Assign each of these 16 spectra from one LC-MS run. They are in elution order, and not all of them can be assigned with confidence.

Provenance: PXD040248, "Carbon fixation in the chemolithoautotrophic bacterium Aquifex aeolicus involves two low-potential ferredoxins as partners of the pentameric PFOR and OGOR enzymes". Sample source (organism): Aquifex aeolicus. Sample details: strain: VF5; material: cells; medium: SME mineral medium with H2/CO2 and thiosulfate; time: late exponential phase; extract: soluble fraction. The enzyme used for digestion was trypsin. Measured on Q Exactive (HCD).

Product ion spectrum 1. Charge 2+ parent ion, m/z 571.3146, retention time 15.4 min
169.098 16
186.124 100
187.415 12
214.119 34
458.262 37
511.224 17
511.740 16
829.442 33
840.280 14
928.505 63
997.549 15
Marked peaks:
186.124,a2
214.119,b2
458.262,y4
829.442,y7
928.505,y8
Sequence: NVVDQKPVDK (confidence 0.90)
Mods: none; Monoisotopic mass: 1140.6139 Da; Precursor mass error: +0.7 ppm; Protein: Septum site-determining protein MinD (minD1, O67267)

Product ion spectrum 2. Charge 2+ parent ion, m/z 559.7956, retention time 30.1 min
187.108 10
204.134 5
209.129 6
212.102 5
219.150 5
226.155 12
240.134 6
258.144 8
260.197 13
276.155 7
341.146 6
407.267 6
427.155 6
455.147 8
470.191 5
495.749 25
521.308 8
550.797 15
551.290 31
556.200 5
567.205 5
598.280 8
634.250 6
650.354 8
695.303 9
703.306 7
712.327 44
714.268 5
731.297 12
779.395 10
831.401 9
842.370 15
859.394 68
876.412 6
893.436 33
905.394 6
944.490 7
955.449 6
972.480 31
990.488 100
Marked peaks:
209.129,b2-17
212.102,int. PN
226.155,b2
260.197,y2
341.146,int. PNE
407.267,y3
470.191,int. PNEE
495.749,y8(2+)
521.308,y4
598.280,b5
650.354,y5
695.303,b6-17
712.327,b6
731.297,int. PNEENF
779.395,y6
831.401,a7
842.370,b7-17
859.394,b7
876.412,y7-17
893.436,y7
944.490,a8
955.449,b8-17
972.480,b8
990.488,y8
Sequence: KPNEENFIK (confidence 0.99)
Mods: none; Monoisotopic mass: 1117.5768 Da; Precursor mass error: -0.1 ppm; Protein: Ribonucleoside-diphosphate reductase subunit beta (nrdB, O67475)

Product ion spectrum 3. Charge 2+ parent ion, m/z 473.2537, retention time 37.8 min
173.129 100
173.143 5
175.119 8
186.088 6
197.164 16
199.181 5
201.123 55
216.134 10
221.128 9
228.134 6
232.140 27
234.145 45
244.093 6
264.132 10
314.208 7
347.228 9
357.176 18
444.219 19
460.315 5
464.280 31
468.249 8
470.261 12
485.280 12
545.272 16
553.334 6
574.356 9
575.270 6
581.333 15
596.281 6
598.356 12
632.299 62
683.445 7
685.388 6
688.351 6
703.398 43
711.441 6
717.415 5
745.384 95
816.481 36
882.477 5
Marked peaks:
173.129,a2
175.119,y1
201.123,b2
232.140,y2
264.132,y5-18(2+)
314.208,b3
444.219,y4
545.272,y5
581.333,b6-18
632.299,y6
745.384,y7
Sequence: TVISTPDGR (confidence 0.99)
Mods: none; Monoisotopic mass: 944.4927 Da; Precursor mass error: +0.1 ppm; Protein: Bifunctional NAD(P)H-hydrate repair enzyme Nnr (nnr, O67377)
Likely co-fragmented peptide: KIENLISK, 2+, precursor 472.79. Ions: y2 234.145, y3 347.228, y4 460.315, y5 574.356, b5 598.356, y6 703.398, b6 711.441, y7 816.481

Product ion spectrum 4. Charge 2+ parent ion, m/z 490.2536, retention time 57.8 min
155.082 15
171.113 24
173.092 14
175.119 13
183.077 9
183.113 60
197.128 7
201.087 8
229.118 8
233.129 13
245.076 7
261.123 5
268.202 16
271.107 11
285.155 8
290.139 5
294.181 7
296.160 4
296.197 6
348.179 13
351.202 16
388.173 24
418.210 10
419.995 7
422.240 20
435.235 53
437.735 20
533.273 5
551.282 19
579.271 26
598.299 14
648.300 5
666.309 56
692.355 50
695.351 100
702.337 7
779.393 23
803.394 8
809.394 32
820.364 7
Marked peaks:
171.113,b2
175.119,y1
285.155,b3
348.179,y5(2+)
418.210,y3-17
435.235,y3
598.299,y4
695.351,y5
809.394,y6
Sequence: GINPYPYR (confidence 0.99)
Mods: none; Monoisotopic mass: 978.4923 Da; Precursor mass error: +0.3 ppm; Protein: Lysine--tRNA ligase (lysS, O67258)
Likely co-fragmented peptide: EALDEAGFK, 2+, precursor 490.24. Ions: b2 201.087, y2 294.181, y3 351.202, y4 422.240, y5 551.282, y6 666.309, y7 779.393

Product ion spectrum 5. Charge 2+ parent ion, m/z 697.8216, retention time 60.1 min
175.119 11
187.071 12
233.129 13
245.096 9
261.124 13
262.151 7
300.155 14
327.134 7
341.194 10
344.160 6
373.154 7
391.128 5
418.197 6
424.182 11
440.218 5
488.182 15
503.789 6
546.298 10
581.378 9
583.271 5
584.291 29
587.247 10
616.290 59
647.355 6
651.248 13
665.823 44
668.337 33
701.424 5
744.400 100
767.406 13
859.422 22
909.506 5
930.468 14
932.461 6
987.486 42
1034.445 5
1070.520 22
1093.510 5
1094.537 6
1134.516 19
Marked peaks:
175.119,y1
187.071,int. AD
233.129,a2
245.096,int. PM[+15.9949]
261.124,b2
262.151,y2
344.160,b3-64
373.154,int. PM[+15.9949]GA
391.128,int. M[+15.9949]GAD
488.182,int. PM[+15.9949]GAD
546.298,y5
584.291,y12-64(2+)
587.247,b6-64
616.290,y12(2+)
647.355,y6
651.248,b6
665.823,p-64(2+)
744.400,y7
859.422,y8
930.468,y9
987.486,y10
1034.445,b10
1070.520,y11-64
1134.516,y11
Sequence: YPM[+15.9949]GADPTGQVSR (confidence 0.99)
Mods: oxidation on M3; Monoisotopic mass: 1393.6296 Da; Precursor mass error: -0.7 ppm; Protein: Alkyl hydroperoxide reductase C (ahpC1, O66779)

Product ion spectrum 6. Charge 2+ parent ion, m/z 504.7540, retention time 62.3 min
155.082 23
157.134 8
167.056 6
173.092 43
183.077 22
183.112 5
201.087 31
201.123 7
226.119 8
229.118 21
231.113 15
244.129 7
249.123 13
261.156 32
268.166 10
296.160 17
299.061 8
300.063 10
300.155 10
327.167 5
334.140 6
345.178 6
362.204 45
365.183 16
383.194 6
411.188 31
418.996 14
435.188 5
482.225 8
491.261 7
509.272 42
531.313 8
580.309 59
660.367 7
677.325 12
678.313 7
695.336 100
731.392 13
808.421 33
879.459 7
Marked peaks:
173.092,a2
183.077,b2-18
201.087,b2
201.123,int. LD-28
229.118,int. LD
231.113,int. FT-18
244.129,y2-17
249.123,int. FT
261.156,y2
296.160,b3-18
300.155,int. ALD
334.140,int. DAF
345.178,y3-17
362.204,y3
411.188,b4-18
435.188,int. DAFT
482.225,b5-18
491.261,y4-18
509.272,y4
580.309,y5
677.325,y6-18
678.313,y6-17
695.336,y6
808.421,y7
879.459,y8
Sequence: EALDAFTNK (confidence 0.99)
Mods: none; Monoisotopic mass: 1007.4924 Da; Precursor mass error: +1.1 ppm; Protein: Argininosuccinate synthase (argG, O67213)

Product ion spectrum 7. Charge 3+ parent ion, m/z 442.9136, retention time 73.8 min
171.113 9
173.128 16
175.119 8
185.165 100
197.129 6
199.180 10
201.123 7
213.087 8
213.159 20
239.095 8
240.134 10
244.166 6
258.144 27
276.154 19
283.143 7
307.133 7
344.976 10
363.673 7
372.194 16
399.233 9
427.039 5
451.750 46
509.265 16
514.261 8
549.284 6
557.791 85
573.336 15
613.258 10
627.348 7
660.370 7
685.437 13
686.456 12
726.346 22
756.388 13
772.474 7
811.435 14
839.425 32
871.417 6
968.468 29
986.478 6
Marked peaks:
185.165,a2
213.087,int. PD
213.159,b2
258.144,y2-18
276.154,y2
372.194,y9(3+)
451.750,y7(2+)
509.265,y8(2+)
514.261,int. ERDL
557.791,y9(2+)
613.258,int. PDERD
726.346,int. PDERDL
Sequence: VIPDERDLIEK (confidence 0.90)
Mods: none; Monoisotopic mass: 1325.7191 Da; Precursor mass error: -0.1 ppm; Protein: Molybdopterin adenylyltransferase (mog, O66472)

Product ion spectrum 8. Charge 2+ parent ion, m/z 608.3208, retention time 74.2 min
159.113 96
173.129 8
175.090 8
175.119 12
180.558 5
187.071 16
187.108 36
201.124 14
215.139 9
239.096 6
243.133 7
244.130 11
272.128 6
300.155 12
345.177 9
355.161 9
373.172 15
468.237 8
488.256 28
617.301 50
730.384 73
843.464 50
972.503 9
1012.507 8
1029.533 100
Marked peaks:
159.113,a2
175.119,y1
187.071,int. GE
187.108,b2
215.139,int. EL-28
243.133,int. EL
244.130,b3
300.155,int. GEL
345.177,a4
355.161,b4-18
373.172,b4
488.256,y4
617.301,y5
730.384,y6
843.464,y7
972.503,y8
1012.507,y9-17
1029.533,y9
Sequence: SVGELLENQAR (confidence 0.99)
Mods: none; Monoisotopic mass: 1214.6255 Da; Precursor mass error: +1.3 ppm; Protein: DNA-directed RNA polymerase subunit beta (rpoB, O67762)

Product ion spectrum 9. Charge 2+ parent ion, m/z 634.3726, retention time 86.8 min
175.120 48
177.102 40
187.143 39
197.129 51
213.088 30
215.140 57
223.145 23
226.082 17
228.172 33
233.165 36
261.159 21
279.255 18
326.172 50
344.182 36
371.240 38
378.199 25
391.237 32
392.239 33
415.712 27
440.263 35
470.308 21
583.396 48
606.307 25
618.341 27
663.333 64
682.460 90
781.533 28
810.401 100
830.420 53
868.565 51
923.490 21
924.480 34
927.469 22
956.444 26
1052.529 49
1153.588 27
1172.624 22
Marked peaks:
175.120,y1
371.240,y3
470.308,y4
583.396,y5
682.460,y6
781.533,y7
868.565,y8
Sequence: VGNESVVLVPVR (confidence 0.99)
Mods: none; Monoisotopic mass: 1266.7296 Da; Precursor mass error: +0.8 ppm; Protein: M23ase beta-sheet core domain-containing protein (aq_1743, O67629)
Likely co-fragmented peptide: ITEIFGVESSGK, 2+, precursor 633.83. Ions: b2 215.140, b3 344.182, y4 378.199, y6 606.307, y7 663.333, y8 810.401, y9 923.490, y10 1052.529

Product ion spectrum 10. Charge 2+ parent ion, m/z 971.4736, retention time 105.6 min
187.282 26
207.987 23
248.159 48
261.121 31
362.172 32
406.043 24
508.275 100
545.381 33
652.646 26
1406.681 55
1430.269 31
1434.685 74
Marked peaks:
248.159,y2
261.121,int. PY
362.172,int. PYT
508.275,y4
1406.681,a12
1434.685,b12
Sequence: RGEIEDEELYSLPYTK (confidence 0.60)

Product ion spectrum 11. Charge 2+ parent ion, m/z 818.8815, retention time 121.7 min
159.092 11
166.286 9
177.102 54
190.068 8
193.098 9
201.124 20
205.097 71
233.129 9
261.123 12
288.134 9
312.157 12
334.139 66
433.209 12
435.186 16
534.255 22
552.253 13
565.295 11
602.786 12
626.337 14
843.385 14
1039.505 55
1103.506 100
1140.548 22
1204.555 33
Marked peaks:
177.102,a2
201.124,y2-17
205.097,b2
233.129,int. PY-28
261.123,int. PY
334.139,b3
433.209,b4
534.255,b5
552.253,y9(2+)
565.295,y5
602.786,y10(2+)
843.385,y7
1039.505,y9-64
1103.506,y9
1140.548,y10-64
1204.555,y10
Sequence: GFEVTPYYDSM[+15.9949]IAK (confidence 0.90)
Mods: oxidation on M11; Monoisotopic mass: 1635.7491 Da; Precursor mass error: -0.4 ppm; Protein: Acetyl-CoA carboxylase biotin carboxylase subunit (accC, A0A7C5L4H4)

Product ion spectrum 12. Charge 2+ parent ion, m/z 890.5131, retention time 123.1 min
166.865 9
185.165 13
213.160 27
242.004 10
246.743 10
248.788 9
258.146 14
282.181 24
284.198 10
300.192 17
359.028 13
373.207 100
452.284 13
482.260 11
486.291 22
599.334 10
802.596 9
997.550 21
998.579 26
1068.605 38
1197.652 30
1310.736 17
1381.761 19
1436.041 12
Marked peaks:
185.165,a2
213.160,b2
258.146,y2-18
282.181,b3-18
284.198,int. VAL
300.192,b3
373.207,y3
452.284,b5-18
486.291,y4
599.334,y12(2+)
997.550,y10
1068.605,y11
1197.652,y12
1310.736,y13
1381.761,y14
Sequence: IVSVALEAGANAVVIPEK (confidence 0.99)
Mods: none; Monoisotopic mass: 1779.0142 Da; Precursor mass error: -1.4 ppm; Protein: 3-dehydroquinate synthase homolog (aq_1922, O67751)

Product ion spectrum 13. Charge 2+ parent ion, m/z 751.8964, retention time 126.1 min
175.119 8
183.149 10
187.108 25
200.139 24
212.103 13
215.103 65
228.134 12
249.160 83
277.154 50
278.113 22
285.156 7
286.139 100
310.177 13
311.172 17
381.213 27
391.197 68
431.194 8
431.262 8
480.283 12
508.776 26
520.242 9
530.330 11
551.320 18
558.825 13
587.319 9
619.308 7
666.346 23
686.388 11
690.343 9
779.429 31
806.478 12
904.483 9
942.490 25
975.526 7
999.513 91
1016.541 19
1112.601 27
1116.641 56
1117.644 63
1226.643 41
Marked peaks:
200.139,int. NL-28
228.134,int. NL
249.160,a2
277.154,b2
278.113,int. YN
285.156,int. NLG
310.177,y2
381.213,y3
391.197,b3
480.283,y4
551.320,y5
666.346,y6
779.429,y7
942.490,y8
999.513,y9
1112.601,y10
1226.643,y11
Sequence: LYNLGYIDAVAYK (confidence 0.99)
Mods: none; Monoisotopic mass: 1501.7817 Da; Precursor mass error: -2.3 ppm; Protein: Tryptophan synthase beta chain 2 (trpB2, O67409)
Likely co-fragmented peptide: DVAVPNVYIVVGQK, 2+, precursor 750.92. Ions: b2 215.103, b3 286.139, y4 431.262, y5 530.330, y7 806.478, y10 1116.641

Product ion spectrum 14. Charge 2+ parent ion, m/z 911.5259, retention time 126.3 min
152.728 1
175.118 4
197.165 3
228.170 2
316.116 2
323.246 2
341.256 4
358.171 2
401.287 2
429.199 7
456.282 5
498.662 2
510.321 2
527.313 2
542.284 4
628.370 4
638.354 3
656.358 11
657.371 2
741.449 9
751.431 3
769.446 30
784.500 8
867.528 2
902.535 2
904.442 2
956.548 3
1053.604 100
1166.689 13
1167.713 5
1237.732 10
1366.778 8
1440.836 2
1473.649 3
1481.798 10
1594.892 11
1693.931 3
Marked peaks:
175.118,y1
228.170,b2
316.116,int. DEA
323.246,b3-18
341.256,b3
401.287,y3
429.199,int. LDEA
456.282,b4
527.313,y10(2+)
628.370,a6
638.354,b6-18
656.358,b6
741.449,a7
751.431,b7-18
769.446,b7
784.500,y7
902.535,p-18(2+)
956.548,y9
1053.604,y10
1166.689,y11
1237.732,y12
1366.778,y13
1481.798,y14
1594.892,y15
1693.931,y16
Sequence: KVLDEALPGDNIGVLLR (confidence 0.99)
Mods: none; Monoisotopic mass: 1821.0360 Da; Precursor mass error: +0.7 ppm; Protein: Elongation factor Tu (tufA, O66429)

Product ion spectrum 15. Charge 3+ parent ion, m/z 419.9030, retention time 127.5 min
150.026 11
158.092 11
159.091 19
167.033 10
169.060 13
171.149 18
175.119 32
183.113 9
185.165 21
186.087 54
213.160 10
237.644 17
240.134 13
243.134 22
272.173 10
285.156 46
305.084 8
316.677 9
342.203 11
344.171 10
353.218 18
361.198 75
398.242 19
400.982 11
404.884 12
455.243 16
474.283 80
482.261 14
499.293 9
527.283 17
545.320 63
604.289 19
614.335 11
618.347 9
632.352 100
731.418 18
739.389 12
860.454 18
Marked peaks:
158.092,a2
159.091,imm W
169.060,b2-17
175.119,y1
185.165,int. VL-28
186.087,b2
213.160,int. VL
237.644,y3(2+)
243.134,int. LE
285.156,b3
316.677,y5(2+)
342.203,int. VLE
344.171,y2-17
361.198,y2
398.242,b4
474.283,y3
527.283,b5
545.320,y4
614.335,y5-18
632.352,y5
731.418,y6
860.454,y7
Sequence: ANVLEVSALWR (confidence 0.99)
Mods: none; Monoisotopic mass: 1256.6877 Da; Precursor mass error: -0.4 ppm; Protein: 3-isopropylmalate dehydrogenase (leuB, O66607)

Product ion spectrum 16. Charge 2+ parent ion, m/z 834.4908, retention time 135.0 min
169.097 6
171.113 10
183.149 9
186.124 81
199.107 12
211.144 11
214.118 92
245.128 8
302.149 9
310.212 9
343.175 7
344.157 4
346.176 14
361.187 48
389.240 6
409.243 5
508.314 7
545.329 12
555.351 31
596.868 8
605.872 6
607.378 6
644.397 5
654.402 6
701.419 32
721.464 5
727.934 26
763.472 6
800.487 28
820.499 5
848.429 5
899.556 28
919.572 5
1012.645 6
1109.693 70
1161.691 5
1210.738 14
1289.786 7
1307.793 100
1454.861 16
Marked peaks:
171.113,int. PT-28
183.149,int. PI-28
186.124,a2
199.107,int. PT
211.144,int. PI
214.118,b2
245.128,int. FP
310.212,int. PIV
343.175,b3-18
344.157,b3-17
346.176,int. FPT
361.187,b3
389.240,y3
409.243,int. PTPI
508.314,int. PTPIV
545.329,y5
555.351,y11(2+)
596.868,y12-18(2+)
605.872,y12(2+)
607.378,int. PTPIVV
644.397,y6
654.402,y13(2+)
701.419,y7
727.934,y14(2+)
800.487,y8
899.556,y9
1012.645,y10
1109.693,y11
1210.738,y12
1289.786,y13-18
1307.793,y13
1454.861,y14
Sequence: NVFPTPIVVGVGVLEK (confidence 0.99)
Mods: none; Monoisotopic mass: 1666.9658 Da; Precursor mass error: +0.8 ppm; Protein: Phosphoribosylformylglycinamidine synthase subunit PurL (purL, O67691)